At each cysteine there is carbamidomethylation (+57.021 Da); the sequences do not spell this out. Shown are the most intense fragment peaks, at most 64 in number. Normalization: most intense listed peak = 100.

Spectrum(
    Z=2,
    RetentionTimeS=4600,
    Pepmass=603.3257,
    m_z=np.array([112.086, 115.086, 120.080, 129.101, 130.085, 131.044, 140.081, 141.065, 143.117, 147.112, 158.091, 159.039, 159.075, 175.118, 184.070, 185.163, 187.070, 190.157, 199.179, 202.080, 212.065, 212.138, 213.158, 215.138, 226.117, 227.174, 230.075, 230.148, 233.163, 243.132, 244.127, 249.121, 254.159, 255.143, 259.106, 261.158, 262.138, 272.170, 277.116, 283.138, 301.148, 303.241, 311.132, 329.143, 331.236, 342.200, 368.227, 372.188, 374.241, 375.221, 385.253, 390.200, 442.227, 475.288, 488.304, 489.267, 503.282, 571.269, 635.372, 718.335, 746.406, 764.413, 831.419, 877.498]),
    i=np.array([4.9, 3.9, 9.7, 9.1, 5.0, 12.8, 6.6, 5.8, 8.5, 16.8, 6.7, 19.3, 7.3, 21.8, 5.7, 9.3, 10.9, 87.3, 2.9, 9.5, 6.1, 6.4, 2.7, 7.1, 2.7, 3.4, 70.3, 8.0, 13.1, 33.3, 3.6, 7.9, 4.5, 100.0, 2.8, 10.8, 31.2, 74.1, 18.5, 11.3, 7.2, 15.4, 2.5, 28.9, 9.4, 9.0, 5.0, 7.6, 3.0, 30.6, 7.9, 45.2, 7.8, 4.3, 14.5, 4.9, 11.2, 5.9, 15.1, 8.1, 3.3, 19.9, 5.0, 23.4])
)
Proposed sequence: [+43.0058]-DAVIEFLLDK [secure]
Mods: carbamylation on the N-terminus
Elemental formula: C55H88N12O18
Mass error: +2.4 ppm
Matched intensity: 46%
Bond coverage: 9 of 9
Protein match: Replication termination factor 2 (RTF2, Q9BY42)
Taxon: Homo sapiens
Neutral mass: 1204.637 Da
Identified fragments:
230.075,b2
390.200,internal-IEF
262.138,y2
375.221,y3
329.143,b3
877.498,y7
764.413,y6
159.039,b1
147.112,y1
635.372,y5
488.304,y4
131.044,a1
503.282,internal-IEFL
120.080,F immonium
202.080,a2
129.101,y1-H2O
342.200,internal-VIE
718.335,b6
442.227,b4
372.188,internal-IEF-H2O
301.148,a3
212.065,b2-H2O
571.269,b5
130.085,y1-NH3
831.419,b7
489.267,internal-VIEF
244.127,y2-H2O
746.406,y6-H2O
374.241,internal-FLL
311.132,b3-H2O

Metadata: In terms of species, the sample is from Homo sapiens. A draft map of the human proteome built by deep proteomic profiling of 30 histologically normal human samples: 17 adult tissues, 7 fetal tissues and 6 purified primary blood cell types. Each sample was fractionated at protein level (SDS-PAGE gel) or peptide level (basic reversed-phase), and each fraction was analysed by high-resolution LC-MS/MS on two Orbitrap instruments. Sample details: clinical group: histologically normal; time: adult; material: CD4+ T cells; extract: basic reversed-phase peptide fractionation; method: basic reversed-phase fractionation, LTQ Orbitrap Velos; fraction: 11. Protein cleavage by trypsin. The peptide ions were fragmented by HCD.